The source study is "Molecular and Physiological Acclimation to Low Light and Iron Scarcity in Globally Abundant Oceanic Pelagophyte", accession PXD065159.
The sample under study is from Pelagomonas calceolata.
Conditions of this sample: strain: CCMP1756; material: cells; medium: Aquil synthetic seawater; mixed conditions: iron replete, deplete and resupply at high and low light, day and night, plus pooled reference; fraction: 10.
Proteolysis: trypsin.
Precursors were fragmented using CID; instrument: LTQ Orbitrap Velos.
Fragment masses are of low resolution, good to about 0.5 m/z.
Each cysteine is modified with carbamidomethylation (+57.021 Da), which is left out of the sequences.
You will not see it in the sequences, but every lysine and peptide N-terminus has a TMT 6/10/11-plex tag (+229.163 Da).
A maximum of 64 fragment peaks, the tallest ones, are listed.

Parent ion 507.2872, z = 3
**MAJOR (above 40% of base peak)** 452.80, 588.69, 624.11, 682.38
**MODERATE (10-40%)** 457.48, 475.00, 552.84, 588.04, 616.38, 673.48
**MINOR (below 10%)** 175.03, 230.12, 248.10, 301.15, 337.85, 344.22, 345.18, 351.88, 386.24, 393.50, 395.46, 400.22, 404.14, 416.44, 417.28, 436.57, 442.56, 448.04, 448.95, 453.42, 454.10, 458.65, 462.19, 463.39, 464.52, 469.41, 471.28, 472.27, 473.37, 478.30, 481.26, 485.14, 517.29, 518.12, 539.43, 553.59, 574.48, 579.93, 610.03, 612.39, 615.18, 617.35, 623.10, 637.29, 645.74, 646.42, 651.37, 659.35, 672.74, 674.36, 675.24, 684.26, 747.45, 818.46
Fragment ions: {"y(1)": 175.03, "y(3) or b(1)": 345.18, "b(4)++": 452.80, "b(5)++": 517.29, "b(6)++": 552.84, "y(9)++ or b(7)++": 588.04, "y(6)": 616.38, "y(6) isotope": 617.35, "b(8)++": 624.11, "b(9)++": 673.48, "y(8)": 818.46}
Proposed peptide: DKSDEAAAVR
P(correct): 99%
Alternatives: -
Mods: only the fixed ones; Calculated monoisotopic mass: 1518.8408 Da; Mass error: -0.7 ppm; Explained intensity: 35%